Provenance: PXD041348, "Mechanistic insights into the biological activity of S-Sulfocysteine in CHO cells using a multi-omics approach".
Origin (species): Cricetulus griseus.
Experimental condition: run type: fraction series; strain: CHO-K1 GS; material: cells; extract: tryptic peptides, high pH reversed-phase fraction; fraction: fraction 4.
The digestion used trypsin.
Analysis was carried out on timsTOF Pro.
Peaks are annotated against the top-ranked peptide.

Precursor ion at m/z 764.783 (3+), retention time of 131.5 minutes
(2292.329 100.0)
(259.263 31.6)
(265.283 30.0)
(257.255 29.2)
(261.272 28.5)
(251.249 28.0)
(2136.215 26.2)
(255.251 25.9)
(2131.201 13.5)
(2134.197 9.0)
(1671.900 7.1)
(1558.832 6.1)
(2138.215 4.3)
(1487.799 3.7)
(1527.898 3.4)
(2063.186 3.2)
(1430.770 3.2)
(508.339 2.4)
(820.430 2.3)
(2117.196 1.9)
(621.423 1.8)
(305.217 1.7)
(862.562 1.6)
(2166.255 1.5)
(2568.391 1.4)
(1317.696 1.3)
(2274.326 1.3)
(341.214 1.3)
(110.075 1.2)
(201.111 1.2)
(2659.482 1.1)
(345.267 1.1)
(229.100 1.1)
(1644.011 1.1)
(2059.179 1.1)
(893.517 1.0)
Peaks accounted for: 508.34: y2; 621.42: y3; 862.56: y6; 1317.70: b9; 1430.77: b10; 1487.80: b11; 1558.83: b12; 1644.01: y13; 1671.90: b13; 2292.33: parent
Rank 1: (tmtpro)-SQEGRPMQVIGALIGK(tmtpro) 90%
PTMs: a TMTpro tag on the N-terminus and a TMTpro tag on K16
Calculated monoisotopic mass: 2291.3281 Da
Matched intensity: 34%
Observed mass: 2291.327 Da